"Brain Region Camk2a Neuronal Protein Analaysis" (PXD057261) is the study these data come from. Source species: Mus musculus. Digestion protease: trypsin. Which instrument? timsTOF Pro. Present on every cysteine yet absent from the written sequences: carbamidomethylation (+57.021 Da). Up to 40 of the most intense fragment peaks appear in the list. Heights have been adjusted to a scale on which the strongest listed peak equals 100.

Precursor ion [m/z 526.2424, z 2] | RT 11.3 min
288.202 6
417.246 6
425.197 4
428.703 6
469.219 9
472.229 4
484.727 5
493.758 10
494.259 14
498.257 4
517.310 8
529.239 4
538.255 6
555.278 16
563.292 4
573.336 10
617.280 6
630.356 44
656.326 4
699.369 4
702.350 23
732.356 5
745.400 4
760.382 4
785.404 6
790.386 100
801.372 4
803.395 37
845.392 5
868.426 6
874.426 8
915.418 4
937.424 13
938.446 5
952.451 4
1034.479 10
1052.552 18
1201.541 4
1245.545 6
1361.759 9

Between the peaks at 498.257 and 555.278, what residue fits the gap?
A difference of 57.021 is observed; it matches glycine (G), residue mass 57.021.

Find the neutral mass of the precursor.
The value is 1050.470 Da, the product of (m/z − 1.00728) and 2.

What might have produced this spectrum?
TM[Oxidation]TFGWHR, probability 99%

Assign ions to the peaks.
m/z 498.257: y3
m/z 538.255: y4-17
m/z 555.278: y4
m/z 702.350: y5
m/z 803.395: y6